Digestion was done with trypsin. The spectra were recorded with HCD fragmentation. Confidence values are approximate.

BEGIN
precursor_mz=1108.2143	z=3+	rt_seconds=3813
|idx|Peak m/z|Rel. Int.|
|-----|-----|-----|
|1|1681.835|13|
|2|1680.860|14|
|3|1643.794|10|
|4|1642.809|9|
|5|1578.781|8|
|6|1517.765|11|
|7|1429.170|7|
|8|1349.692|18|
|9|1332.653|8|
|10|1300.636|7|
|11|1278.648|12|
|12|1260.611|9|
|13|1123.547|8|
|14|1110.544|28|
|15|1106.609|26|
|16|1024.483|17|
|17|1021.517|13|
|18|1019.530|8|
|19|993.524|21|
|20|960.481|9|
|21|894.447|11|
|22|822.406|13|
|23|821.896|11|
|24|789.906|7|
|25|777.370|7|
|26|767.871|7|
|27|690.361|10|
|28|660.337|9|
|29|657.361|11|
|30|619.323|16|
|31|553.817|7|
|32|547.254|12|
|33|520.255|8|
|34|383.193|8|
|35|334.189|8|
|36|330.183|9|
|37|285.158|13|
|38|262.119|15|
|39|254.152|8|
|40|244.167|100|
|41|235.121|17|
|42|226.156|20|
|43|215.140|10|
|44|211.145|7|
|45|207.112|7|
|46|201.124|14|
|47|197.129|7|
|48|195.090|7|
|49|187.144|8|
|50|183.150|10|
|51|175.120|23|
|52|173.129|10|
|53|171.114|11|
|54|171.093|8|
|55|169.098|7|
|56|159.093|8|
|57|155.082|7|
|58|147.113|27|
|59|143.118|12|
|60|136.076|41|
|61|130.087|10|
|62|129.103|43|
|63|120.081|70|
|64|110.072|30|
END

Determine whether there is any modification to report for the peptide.
Yes. Modification entry: oxidation on M26.

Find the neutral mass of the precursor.
The calculation (m/z − 1.00728) × 3 returns 3321.621 Da.

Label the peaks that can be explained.
m/z 110.072: imm. H
m/z 120.081: imm. F
m/z 129.103: y1-H2O+
m/z 130.087: y1-NH3+
m/z 136.076: imm. Y
m/z 143.118: a2+
m/z 147.113: y1+
m/z 155.082: int. PG
m/z 169.098: int. AP
m/z 171.114: b2+
m/z 183.150: int. LP-CO
m/z 197.129: int. VP
m/z 211.145: int. LP
m/z 226.156: y2-H2O+
m/z 235.121: int. PH
m/z 244.167: y2+
m/z 254.152: int. PGV
m/z 262.119: int. NF
m/z 285.158: b3+
m/z 334.189: int. PHV
m/z 383.193: int. PGVE
m/z 520.255: int. PGVEH
m/z 547.254: b5+
m/z 553.817: b10++
m/z 619.323: int. PHVIGD
m/z 660.337: b6+
m/z 789.906: y16-CH4SO++
m/z 821.896: y16++
m/z 894.447: b8+
m/z 960.481: y10-CH4SO+
m/z 993.524: b9+
m/z 1024.483: y10+
m/z 1106.609: b10+
m/z 1123.547: y11+
m/z 1260.611: y12+
m/z 1278.648: b12+
m/z 1332.653: b13-NH3+
m/z 1349.692: b13+
m/z 1517.765: b15+
m/z 1642.809: y16+
m/z 1680.860: b16+

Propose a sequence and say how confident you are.
GINFDLPHVIGDAPAYPGVEHVGGDM[+15.9949]FASVPK, probability 0.99

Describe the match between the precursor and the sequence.
The error is +2.5 ppm, given a calculated m/z of 1108.2116.

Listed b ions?
b2, b3, b5, b6, b8, b9, b10, b12, b13, b15 and b16.

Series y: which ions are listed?
y1, y2, y10, y11, y12 and y16.

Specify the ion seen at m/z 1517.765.
For m/z 1517.765, the assignment is b15+: the first 15 residues (GINFDLPHVIGDAPA), charge 1+.